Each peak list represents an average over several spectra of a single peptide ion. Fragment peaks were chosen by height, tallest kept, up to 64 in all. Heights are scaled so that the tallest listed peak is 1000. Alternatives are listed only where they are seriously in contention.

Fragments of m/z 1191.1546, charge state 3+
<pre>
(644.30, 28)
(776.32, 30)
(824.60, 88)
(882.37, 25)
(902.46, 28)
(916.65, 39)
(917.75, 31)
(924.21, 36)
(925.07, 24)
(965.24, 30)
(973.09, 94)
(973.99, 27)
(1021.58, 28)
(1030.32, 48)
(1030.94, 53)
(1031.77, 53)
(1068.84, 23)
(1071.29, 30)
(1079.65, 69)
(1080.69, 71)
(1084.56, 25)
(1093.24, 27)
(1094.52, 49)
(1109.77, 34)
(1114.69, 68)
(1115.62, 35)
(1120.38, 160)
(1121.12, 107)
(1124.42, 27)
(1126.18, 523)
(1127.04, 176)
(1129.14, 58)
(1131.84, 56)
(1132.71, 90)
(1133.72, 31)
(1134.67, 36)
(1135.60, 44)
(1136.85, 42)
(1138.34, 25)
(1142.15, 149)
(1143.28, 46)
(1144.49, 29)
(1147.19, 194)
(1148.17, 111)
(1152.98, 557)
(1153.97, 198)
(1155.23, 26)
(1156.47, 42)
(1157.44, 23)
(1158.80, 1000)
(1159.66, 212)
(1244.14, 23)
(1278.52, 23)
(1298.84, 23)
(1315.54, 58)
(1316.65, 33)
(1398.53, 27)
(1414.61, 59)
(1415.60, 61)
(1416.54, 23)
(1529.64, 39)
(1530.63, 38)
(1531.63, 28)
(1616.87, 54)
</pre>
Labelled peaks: nothing assigned
Potential peptides: unidentified

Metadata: Taxon: Plasmodium falciparum. Peptide fragmentation: CID. MS2 resolution: low (0.5 m/z tolerance).